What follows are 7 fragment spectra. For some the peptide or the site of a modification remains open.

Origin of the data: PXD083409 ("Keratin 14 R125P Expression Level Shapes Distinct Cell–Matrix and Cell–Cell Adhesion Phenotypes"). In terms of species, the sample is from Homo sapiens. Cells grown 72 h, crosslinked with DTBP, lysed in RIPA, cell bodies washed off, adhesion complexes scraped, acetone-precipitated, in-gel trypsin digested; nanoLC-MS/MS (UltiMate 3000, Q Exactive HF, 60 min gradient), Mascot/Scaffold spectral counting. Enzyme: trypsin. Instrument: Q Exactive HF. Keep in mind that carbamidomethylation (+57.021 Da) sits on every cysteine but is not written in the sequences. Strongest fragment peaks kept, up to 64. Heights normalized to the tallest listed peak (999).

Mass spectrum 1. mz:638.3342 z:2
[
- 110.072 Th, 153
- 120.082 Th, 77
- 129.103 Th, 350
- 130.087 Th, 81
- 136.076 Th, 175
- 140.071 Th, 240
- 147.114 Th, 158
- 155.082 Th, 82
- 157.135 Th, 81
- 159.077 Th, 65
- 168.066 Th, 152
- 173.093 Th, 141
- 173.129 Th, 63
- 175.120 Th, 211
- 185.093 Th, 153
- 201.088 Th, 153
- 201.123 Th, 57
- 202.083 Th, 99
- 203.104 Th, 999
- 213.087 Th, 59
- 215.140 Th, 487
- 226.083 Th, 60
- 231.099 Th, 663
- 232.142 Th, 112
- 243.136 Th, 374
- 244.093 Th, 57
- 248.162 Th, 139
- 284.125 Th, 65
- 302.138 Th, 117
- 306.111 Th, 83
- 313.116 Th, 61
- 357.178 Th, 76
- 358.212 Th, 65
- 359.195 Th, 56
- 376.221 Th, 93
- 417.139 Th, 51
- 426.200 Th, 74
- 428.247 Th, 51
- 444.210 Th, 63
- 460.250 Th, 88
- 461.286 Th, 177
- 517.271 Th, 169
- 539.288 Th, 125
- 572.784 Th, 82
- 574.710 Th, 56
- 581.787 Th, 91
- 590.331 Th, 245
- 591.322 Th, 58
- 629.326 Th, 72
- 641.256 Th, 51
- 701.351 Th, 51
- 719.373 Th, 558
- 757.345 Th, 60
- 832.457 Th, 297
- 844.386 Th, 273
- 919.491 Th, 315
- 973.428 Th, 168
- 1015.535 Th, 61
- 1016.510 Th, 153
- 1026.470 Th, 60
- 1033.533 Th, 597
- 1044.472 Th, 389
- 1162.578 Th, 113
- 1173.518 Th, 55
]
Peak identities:
y1 175.120
a2 215.140
b2 243.136
b3 357.178
b4-H2O 426.200
b4 444.210
y9^2 460.250
y10^2 517.271
prec-H2O^2 629.326
b7 701.351
y8 832.457
y9 919.491
y10-NH3 1016.510
y10 1033.533
First choice: ELNSVASELSAR 80% or LENSVASELSAR 10%
The peaks leave doubt about the order of one residue pair.

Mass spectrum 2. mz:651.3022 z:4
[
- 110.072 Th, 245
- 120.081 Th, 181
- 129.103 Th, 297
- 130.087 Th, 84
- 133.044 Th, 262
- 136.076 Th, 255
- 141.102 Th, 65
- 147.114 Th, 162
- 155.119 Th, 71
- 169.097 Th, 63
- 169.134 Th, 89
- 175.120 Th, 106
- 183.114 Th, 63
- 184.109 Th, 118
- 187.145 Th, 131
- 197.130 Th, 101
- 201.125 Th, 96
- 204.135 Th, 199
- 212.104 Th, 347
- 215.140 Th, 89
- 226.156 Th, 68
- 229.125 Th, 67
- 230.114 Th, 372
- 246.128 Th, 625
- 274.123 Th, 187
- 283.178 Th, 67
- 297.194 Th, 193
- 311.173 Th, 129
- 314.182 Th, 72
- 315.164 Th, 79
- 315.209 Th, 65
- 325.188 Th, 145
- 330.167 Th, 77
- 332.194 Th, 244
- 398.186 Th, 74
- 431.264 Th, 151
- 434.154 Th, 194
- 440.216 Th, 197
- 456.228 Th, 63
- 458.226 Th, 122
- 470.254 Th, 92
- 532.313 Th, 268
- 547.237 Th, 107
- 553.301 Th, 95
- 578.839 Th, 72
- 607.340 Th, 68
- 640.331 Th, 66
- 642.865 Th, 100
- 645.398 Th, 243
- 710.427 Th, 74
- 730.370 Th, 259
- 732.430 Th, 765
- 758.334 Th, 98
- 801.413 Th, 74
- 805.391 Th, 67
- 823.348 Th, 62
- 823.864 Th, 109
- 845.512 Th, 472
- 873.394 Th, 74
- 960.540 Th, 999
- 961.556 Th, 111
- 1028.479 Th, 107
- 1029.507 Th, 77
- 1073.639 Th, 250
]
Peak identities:
imm(H) 110.072
y1-H2O 129.103
y1-NH3 130.087
a1 133.044
imm(Y) 136.076
y1 147.114
a2 246.128
b2 274.123
internal GPK 283.178
internal PNV 311.173
internal LPN 325.188
internal PYH 398.186
b3 434.154
y3 470.254
b4 547.237
y5 730.370
b6 758.334
y6 801.413
y13^2 823.864
y14^2 873.394
y17^2 1028.479
First choice: CLCLPNVVGPKCDQCAPYHWK 99%

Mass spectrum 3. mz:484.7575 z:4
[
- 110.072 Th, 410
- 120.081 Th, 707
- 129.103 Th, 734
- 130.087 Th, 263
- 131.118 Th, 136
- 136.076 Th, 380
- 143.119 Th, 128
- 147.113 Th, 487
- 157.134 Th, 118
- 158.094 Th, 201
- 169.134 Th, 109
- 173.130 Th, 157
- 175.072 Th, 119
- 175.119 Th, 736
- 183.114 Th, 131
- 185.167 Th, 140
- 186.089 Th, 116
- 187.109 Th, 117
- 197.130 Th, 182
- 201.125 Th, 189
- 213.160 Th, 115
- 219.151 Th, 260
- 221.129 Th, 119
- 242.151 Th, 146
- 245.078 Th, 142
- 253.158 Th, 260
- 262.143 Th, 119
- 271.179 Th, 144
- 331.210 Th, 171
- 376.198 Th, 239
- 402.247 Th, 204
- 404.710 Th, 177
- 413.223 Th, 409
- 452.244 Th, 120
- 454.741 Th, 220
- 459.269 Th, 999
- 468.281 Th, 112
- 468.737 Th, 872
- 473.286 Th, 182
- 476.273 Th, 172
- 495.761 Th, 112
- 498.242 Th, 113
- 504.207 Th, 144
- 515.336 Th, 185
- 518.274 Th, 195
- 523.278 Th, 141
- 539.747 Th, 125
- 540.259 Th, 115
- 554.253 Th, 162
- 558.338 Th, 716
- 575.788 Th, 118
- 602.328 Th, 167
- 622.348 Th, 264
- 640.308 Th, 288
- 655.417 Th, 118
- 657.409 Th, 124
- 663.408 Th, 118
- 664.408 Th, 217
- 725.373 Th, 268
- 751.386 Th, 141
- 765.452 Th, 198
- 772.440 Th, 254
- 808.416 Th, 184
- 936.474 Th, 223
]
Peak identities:
imm(H) 110.072
b3^2 158.094
y1 175.119
internal GQ 186.089
internal ED 245.078
b5^2 262.143
y2-NH3 271.179
b7^2 376.198
y3 402.247
b8^2 404.710
b4 452.244
y4 459.269
b9^2 468.737
b10^2 518.274
b5 523.278
y5 558.338
b6 622.348
b12^2 640.308
y6 657.409
b7 751.386
y7 772.440
b8 808.416
b9 936.474
First choice: SRAHAVEGQVEDVVGNLR 99%

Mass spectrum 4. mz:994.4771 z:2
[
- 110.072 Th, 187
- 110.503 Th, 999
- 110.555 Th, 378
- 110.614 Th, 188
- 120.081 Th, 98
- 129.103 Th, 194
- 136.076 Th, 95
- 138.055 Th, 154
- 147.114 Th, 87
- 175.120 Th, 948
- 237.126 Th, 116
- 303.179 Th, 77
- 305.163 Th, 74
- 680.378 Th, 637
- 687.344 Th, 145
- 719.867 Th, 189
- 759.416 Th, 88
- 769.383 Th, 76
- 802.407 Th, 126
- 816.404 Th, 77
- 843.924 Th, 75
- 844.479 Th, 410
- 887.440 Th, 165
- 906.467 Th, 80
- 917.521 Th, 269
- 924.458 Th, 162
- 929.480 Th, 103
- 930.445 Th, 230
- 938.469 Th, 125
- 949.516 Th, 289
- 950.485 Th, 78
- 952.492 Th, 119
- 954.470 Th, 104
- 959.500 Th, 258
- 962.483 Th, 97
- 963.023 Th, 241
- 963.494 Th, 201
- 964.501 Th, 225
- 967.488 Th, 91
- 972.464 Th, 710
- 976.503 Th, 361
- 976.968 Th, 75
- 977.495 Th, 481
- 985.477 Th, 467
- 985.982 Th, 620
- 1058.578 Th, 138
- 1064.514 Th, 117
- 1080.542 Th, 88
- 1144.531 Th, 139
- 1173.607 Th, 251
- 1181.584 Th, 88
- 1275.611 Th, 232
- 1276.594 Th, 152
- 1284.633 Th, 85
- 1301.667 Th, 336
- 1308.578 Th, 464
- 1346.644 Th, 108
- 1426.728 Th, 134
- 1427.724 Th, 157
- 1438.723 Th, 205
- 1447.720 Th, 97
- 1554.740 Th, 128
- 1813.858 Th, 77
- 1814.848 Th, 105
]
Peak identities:
imm(F) 120.081
imm(Y) 136.076
y1 175.120
a2 237.126
y2-NH3 305.163
y6 680.378
y8 924.458
prec-H2O^2 985.477
prec-NH3^2 985.982
b10 1064.514
y11-NH3 1275.611
b12 1308.578
y12-NH3 1346.644
y13-NH3 1447.720
b17 1813.858
b17 13C 1814.848
First choice: TYGTTTAPRDEDGSTLFR 60% or anything else 40%

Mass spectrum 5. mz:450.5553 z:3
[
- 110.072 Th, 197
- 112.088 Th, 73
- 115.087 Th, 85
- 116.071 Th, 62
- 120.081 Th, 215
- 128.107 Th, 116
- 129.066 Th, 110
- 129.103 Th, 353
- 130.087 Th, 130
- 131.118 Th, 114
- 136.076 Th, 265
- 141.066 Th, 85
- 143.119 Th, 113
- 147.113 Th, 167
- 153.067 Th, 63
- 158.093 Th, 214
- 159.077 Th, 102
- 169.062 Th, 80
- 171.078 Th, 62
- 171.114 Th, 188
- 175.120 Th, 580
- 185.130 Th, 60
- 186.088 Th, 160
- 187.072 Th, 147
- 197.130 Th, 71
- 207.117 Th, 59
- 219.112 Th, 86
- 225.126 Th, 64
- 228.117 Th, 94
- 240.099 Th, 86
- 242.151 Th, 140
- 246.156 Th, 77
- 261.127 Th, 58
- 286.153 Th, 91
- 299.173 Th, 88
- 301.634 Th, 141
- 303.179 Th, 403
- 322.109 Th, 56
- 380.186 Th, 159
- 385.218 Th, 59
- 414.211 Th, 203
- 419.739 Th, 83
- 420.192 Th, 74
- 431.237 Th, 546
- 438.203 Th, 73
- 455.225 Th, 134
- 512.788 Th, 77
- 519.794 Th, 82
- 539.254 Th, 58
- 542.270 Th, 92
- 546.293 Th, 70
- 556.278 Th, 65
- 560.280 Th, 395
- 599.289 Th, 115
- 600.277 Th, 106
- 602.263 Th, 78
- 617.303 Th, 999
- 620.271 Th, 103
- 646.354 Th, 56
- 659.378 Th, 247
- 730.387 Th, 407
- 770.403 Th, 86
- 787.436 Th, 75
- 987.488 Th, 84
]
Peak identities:
imm(R-NH3) 112.088
internal GA 129.066
a2 143.119
y1-NH3 158.093
internal GE-CO 159.077
internal GE-H2O 169.062
b2 171.114
y1 175.120
internal GQ 186.088
internal GE 187.072
y2 246.156
internal M[+15.9949]L 261.127
y3-NH3 286.153
b3 299.173
y3 303.179
internal SSM[+15.9949] 322.109
y4-NH3 414.211
y4 431.237
b5-H2O 455.225
y5-H2O 542.270
b6-CH4SO 556.278
y5 560.280
y6-H2O 599.289
y6-NH3 600.277
b6-H2O 602.263
y6 617.303
b6 620.271
y7 730.387
y10-CH4SO 987.488
First choice: LGQSSM[+15.9949]LGEQGAR 99%

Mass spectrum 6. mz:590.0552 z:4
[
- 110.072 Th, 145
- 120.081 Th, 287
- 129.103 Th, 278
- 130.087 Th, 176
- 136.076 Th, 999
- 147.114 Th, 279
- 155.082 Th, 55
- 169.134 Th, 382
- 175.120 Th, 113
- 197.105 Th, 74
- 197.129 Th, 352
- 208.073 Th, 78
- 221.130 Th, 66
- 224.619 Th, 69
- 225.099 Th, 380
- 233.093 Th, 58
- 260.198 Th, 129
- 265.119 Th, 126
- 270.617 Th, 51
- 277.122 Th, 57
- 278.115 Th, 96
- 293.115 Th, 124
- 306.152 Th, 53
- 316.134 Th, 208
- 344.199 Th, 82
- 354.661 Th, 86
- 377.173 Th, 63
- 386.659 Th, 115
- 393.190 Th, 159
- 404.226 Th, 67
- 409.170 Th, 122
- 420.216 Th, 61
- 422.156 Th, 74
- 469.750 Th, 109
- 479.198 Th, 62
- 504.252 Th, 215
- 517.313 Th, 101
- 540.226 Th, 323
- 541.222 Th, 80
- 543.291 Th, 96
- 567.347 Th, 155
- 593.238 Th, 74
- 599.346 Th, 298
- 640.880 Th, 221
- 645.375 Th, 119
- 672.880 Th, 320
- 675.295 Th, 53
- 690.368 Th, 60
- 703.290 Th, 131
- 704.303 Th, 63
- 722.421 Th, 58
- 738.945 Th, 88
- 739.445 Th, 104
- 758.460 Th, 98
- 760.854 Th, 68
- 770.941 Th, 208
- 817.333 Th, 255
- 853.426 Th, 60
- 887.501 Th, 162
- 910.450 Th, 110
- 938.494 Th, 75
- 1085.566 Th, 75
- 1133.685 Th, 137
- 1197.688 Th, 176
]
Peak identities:
imm(H) 110.072
imm(F) 120.081
y1-H2O 129.103
y1-NH3 130.087
imm(Y) 136.076
y1 147.114
internal PV-CO 169.134
a2 197.105
internal PV 197.129
b2 225.099
y2 260.198
b5^2 270.617
internal YN 278.115
internal PAM[+15.9949] 316.134
internal PVF 344.199
b4 393.190
b7^2 409.170
internal PAM[+15.9949]Y 479.198
b5 540.226
y10-CH4SO^2 567.347
internal PAM[+15.9949]YN 593.238
y10^2 599.346
y11-CH4SO^2 640.880
y11^2 672.880
a6 675.295
b6 703.290
y12^2 722.421
y13-CH4SO^2 738.945
y13-CH4SO^2 13C 739.445
y13^2 770.941
b7 817.333
y10-CH4SO 1133.685
y10 1197.688
First choice: SHPAM[+15.9949]YNPVFPM[+15.9949]NNRPIVIK 99%

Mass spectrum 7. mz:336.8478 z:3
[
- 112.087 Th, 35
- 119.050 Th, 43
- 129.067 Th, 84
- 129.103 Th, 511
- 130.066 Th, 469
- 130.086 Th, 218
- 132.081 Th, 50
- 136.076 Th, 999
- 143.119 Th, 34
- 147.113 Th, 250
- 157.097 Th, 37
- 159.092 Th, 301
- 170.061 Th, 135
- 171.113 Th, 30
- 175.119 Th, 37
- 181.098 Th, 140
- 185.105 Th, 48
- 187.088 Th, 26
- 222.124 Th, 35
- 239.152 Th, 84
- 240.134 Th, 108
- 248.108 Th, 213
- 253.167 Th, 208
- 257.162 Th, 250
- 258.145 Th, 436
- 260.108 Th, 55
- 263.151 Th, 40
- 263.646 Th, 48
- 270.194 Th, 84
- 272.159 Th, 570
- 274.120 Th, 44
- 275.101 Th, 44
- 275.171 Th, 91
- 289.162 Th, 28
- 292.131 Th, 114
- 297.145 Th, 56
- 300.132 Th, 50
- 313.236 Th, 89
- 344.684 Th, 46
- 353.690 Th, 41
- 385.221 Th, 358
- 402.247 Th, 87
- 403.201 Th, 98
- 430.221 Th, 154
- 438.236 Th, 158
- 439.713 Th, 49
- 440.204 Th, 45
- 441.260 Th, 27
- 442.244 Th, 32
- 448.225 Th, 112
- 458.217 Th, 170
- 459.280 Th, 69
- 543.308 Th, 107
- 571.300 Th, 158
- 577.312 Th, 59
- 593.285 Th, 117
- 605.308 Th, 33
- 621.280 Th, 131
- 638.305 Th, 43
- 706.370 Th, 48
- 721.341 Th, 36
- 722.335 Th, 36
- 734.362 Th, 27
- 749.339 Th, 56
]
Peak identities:
imm(R-NH3) 112.087
y1-H2O 129.103
y1-NH3 130.086
imm(Y) 136.076
y1 147.113
imm(W) 159.092
b2-NH3 253.167
y2-H2O 257.162
y2-NH3 258.145
b2 270.194
y2 275.171
internal YQ 292.131
b3 385.221
y3 438.236
y6-NH3^2 439.713
y6^2 448.225
internal RDW 458.217
a4 543.308
b4 571.300
internal RDWY 621.280
a5 706.370
b5 734.362
First choice: IRDWYQK 99%